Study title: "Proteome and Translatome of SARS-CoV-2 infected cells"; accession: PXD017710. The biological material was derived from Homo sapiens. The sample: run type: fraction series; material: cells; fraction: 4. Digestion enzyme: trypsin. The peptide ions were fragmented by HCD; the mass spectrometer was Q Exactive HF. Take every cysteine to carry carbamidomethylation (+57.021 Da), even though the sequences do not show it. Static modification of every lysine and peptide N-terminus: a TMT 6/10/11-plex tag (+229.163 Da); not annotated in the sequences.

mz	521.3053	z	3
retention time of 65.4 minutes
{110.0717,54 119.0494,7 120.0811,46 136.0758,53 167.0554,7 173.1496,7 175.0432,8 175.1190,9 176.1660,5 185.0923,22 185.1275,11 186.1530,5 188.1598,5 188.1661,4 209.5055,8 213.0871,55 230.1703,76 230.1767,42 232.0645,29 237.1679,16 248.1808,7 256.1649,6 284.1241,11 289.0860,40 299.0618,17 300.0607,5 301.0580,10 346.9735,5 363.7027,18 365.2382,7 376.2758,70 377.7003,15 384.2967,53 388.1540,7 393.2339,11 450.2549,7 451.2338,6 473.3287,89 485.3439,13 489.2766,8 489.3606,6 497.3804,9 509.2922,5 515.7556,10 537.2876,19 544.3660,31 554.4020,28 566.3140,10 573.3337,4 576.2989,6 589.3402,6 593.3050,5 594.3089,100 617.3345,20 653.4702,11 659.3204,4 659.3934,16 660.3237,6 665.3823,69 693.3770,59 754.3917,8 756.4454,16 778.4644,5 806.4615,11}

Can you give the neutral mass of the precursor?
Take the m/z, subtract 1.00728, multiply what remains by 3, and you get 1560.894 Da.

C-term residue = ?
K (lysine).

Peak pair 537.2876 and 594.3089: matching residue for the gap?
Delta = 57.0213; match: glycine (G) (residue mass 57.0215).

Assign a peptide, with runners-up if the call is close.
  YGSGVLPDAPK - firm

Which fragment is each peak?
376.28 [y1 +K]; 473.33 [y2 +P]; 237.17 [y2²⁺]; 544.37 [y3 +A]; 659.39 [y4 +D]; 756.45 [y5 +P]; 393.23 [b1 +Y]; 450.25 [b2 +G]; 537.29 [b3 +S]; 594.31 [b4 +G]; 693.38 [b5 +V]; 806.46 [b6 +L]; 576.30 [b4-H2O]; 365.24 [a1]; 509.29 [a3]; 566.31 [a4]; 665.38 [a5]; 778.46 [a6]; 284.12 [internal PDA]; 136.08 [imm(Y)]; 230.17 [intact tag]

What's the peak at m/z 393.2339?
Peak at m/z 393.2339, assigned b1: the first residue (Y), charge 1+.

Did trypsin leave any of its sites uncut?
It has none.